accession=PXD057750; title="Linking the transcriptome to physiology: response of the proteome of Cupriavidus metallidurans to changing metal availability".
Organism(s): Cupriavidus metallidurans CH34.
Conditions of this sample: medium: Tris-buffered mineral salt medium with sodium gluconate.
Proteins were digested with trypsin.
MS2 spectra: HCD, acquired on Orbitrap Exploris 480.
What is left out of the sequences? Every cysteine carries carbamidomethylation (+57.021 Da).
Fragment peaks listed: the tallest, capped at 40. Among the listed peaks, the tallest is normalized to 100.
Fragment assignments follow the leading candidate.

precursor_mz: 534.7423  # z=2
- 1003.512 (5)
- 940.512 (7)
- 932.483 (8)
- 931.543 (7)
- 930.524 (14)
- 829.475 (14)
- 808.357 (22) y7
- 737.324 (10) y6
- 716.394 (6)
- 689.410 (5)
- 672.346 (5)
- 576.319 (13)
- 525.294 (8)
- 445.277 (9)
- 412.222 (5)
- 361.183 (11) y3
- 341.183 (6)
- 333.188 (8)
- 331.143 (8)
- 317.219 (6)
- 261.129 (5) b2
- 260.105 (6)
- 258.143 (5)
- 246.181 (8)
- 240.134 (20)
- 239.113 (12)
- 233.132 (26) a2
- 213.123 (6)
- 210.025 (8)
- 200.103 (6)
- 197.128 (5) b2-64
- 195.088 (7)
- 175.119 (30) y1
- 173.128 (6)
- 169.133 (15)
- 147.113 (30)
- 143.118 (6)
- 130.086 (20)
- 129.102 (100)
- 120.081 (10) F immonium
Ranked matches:
#1 M[Oxidation]IANFDADR (prob. 0.99)
Molecular formula: C44H69N13O16S
Calculated mass: 1067.4706 Da
Error: -0.5 ppm
Cleavages seen: 4 of 8
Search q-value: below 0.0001
Protein: D-arabinose 5-phosphate isomerase (kdsD2, Q1LRN3)
Species: Cupriavidus metallidurans
Order not shown by the fragments: M1-I2, N4-D6, A7-D8